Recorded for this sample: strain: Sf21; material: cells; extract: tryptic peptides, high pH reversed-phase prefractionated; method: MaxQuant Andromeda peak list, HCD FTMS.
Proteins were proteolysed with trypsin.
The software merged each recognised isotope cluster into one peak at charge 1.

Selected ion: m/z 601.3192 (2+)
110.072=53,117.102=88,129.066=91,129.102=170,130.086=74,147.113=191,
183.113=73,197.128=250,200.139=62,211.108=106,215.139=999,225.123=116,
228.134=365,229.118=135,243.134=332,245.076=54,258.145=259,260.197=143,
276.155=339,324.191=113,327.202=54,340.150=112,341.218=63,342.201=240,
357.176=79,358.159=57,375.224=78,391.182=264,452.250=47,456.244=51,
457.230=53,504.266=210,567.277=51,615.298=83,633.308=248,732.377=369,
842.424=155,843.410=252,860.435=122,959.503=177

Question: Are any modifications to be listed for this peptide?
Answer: No, none to report.

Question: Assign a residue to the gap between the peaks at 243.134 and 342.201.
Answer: Observed 99.067, residue mass 99.068, matched to valine (V).

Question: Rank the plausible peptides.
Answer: EIVQVEIDEK
Estimated probability: 99%

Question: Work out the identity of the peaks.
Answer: 147.113: y1, 276.155: y2, 391.182: y3, 504.266: y4, 633.308: y5, 732.377: y6, 860.435: y7, 959.503: y8, 243.134: b2, 342.201: b3, 129.102: y1-H2O, 130.086: y1-NH3, 258.145: y2-H2O, 615.298: y5-H2O, 842.424: y7-H2O, 843.410: y7-NH3, 225.123: b2-H2O, 324.191: b3-H2O, 452.250: b4-H2O, 215.139: a2, 200.139: internal VQ-CO, 211.108: internal VE-H2O, 228.134: internal VQ, 229.118: internal VE, 245.076: internal DE, 327.202: internal VQV, 340.150: internal EID-H2O, 341.218: internal IVQ, 357.176: internal QVE, 358.159: internal EID, 456.244: internal VQVE, 457.230: internal VEID